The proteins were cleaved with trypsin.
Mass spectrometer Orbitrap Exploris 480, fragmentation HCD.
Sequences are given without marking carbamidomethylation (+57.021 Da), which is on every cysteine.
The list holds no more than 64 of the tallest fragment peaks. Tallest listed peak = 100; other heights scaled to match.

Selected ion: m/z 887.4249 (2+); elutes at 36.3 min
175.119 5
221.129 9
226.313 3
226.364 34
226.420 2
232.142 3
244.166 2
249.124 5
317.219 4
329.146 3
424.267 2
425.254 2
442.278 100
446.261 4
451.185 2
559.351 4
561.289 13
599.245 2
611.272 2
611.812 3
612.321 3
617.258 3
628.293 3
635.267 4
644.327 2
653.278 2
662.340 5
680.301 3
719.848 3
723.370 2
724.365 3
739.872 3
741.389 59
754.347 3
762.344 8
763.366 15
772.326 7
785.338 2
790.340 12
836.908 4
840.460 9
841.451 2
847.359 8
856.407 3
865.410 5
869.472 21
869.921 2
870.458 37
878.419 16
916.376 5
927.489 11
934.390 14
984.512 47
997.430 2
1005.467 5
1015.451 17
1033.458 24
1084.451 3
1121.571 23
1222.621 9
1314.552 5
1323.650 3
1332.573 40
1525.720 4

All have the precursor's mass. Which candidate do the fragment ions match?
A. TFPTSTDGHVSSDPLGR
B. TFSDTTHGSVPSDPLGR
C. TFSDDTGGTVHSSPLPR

TFSDTTHGSVPSDPLGR, labeled B. Matching b and y ions: 9 for A, 24 for B and 9 for C.

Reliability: almost certain
What each peak is:
175.12  y1
232.14  y2
442.28  y4
741.39  y7
840.46  y8
927.49  y9
984.51  y10
1121.57  y11
561.29  y11++
1222.62  y12
611.81  y12++
662.34  y13++
719.85  y14++
1525.72  y15
763.37  y15++
836.91  y16++
249.12  b2
451.19  b4
653.28  b6
790.34  b7
847.36  b8
934.39  b9
1033.46  b10
1332.57  b13
424.27  y4-H2O
425.25  y4-NH3
724.37  y7-NH3
635.27  b6-H2O
772.33  b7-H2O
916.38  b9-H2O
1015.45  b10-H2O
1314.55  b13-H2O
221.13  a2
762.34  a7
1005.47  a10
878.42  parent-H2O++